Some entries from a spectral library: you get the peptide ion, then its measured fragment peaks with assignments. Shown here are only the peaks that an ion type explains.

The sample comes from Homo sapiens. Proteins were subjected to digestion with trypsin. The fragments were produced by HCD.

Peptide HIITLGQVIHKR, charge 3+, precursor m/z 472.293
(110.072 100) <immonium H> | (223.155 63) <a2> | (175.119 43) <y1> | (251.150 42) <b2> | (440.273 36) <y3> | (553.360 29) <y4> | (652.423 28) <y5> | (837.499 24) <y7> | (346.222 10) <b3-18> | (266.162 9) <int(HK)> |
(635.387 9) <b6> | (101.072 8) <immonium Q> | (950.585 8) <y8> | (465.279 8) <b4> | (1051.628 8) <y9> | (220.640 8) <y3(2+)> | (423.246 7) <y3-17> | (419.255 7) <y7(2+)> | (820.482 7) <y7-17> | (286.187 6) <y2-17>
Confidence: 99%

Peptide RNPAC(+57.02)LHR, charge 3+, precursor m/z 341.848
(271.152 100) <b2> | (585.295 55) <y4> | (175.120 34) <y1> | (133.044 29) <immonium C(cam)> | (425.263 29) <y3> | (439.243 27) <b4> | (312.178 23) <y2> | (110.072 21) <immonium H> | (599.274 14) <b5> | (411.247 10) <a4> |
(568.268 7) <y4-17> | (656.332 6) <y5> | (295.152 4) <y2-17> | (158.093 4) <y1-17> | (157.109 4) <y1-18> | (571.279 3) <a5> | (243.157 3) <a2> | (112.088 3) <immonium R-17> | (684.363 3) <a6> | (254.125 3) <b2-17> |
(294.168 2) <y2-18> | (251.151 2) <int(LH)> | (411.182 2) <int(C(+57.02)LH)> | (712.358 2) <b6> | (422.216 1) <b4-17>
Confidence: 99%

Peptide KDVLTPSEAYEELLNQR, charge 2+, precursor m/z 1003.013
(1448.700 100) <y12> | (539.316 26) <b5-18> | (1549.763 22) <y13> | (244.130 20) <b2> | (557.327 20) <b5> | (1135.571 15) <y9> | (325.186 12) <b3-18> | (643.384 11) <y5> | (226.118 6) <b2-18> | (1662.822 6) <y14> |
(1064.523 6) <y8> | (343.197 6) <b3> | (417.219 5) <y3> | (456.279 4) <b4> | (772.421 4) <y6> | (428.288 4) <a4> | (529.335 4) <a5> | (227.103 3) <b2-17> | (429.232 3) <int(DVLT)> | (175.118 3) <y1>
Confidence: 99%